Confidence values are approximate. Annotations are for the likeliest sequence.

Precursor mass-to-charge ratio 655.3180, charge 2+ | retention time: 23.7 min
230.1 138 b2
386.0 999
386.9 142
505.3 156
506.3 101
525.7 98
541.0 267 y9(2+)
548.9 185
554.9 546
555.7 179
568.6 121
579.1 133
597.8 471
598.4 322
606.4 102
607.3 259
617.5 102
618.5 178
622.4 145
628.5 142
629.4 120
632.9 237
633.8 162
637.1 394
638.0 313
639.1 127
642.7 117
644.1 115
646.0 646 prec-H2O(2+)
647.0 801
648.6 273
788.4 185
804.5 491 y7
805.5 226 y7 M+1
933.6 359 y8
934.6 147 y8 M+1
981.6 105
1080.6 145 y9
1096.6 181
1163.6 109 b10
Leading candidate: KTM[Oxidation]ENVESLDK - fairly confident
Formula: C53H92N14O22S | Explained intensity: 25% | Bond coverage: 4 of 10 | From protein: Paired amphipathic helix protein Sin3a (Sin3a, D3ZBP2) | Protein positions: 1158-1168 | Organism: Rattus norvegicus | Measured neutral mass: 1308.621 Da | Residues the ladder does not order: K1-T2, N5-D10

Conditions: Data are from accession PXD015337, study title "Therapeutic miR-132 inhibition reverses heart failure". Source species: Rattus norvegicus. For digestion, trypsin was used. Acquisition instrument: Orbitrap Fusion Lumos. The fragment scans are low resolution (about ±0.5 m/z).